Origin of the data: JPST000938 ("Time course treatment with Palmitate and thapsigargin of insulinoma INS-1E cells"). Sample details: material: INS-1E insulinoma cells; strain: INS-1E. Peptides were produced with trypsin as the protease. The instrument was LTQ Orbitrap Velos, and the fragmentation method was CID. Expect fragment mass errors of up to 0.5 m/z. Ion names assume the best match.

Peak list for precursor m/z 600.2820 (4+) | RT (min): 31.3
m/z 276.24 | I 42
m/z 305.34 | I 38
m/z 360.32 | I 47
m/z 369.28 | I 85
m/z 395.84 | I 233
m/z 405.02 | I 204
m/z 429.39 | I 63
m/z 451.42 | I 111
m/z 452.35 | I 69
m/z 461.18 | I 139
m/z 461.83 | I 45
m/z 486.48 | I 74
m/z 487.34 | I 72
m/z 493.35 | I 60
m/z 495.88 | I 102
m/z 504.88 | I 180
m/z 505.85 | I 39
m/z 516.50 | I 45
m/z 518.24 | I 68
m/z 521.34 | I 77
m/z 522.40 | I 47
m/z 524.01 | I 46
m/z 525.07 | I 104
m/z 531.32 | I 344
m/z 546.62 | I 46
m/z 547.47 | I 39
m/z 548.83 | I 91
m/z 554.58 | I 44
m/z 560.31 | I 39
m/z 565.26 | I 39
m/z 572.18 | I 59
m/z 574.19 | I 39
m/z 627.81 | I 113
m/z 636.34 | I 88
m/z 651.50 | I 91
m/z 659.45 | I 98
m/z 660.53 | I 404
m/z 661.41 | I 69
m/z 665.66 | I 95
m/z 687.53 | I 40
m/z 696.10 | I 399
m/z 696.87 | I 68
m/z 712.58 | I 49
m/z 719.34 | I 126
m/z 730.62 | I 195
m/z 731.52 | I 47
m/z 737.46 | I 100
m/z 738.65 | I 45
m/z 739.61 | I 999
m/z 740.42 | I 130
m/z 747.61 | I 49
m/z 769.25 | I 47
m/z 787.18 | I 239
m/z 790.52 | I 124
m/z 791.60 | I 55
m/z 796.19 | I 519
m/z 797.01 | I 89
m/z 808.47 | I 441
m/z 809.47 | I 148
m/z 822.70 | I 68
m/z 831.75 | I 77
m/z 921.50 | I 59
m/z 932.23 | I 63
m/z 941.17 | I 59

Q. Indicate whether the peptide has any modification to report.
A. Yes, the following: an iTRAQ 8-plex tag on the N-terminus and carbamidomethylation on C9.

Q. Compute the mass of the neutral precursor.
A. 2397.099 Da, the result of (m/z minus 1.00728) times 4.

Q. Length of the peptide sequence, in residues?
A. The peptide is 19 residues long.

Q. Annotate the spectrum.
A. 276.24 (y2 +TR), 518.24 (y4 +LE), 516.50 (y9²⁺), 660.53 (y11²⁺ +C[+57.0215]Q), 696.10 (y12²⁺ +A), 739.61 (y13²⁺ +S), 796.19 (y14²⁺ +L), 531.32 (y14³⁺), 521.34 (b2 +[+304.2054]-SE), 636.34 (b3 +D), 737.46 (b4 +T), 808.47 (b5 +A), 921.50 (b6 +L), 941.17 (b15²⁺), 651.50 (y11-H2O²⁺), 730.62 (y13-H2O²⁺), 790.52 (b5-H2O), 405.02 (y3 or b5²⁺), 738.65 (b4 isotope), 791.60 (b5-H2O isotope), 809.47 (b5 isotope)

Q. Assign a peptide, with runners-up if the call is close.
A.
1) [+304.2054]-SEDTALSAC[+57.0215]QSSHDSLETR (99%)

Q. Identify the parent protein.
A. Similar to sphingosine kinase type 1-interacting protein (Predicted) (Sphkap, A6JWC2, Rattus norvegicus), residues 1498 to 1516.

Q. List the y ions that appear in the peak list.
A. y2, y4, y9, y11, y12, y13 and y14.

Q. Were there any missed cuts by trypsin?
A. Zero missed sites.

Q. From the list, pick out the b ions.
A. b2, b3, b4, b5, b6 and b15.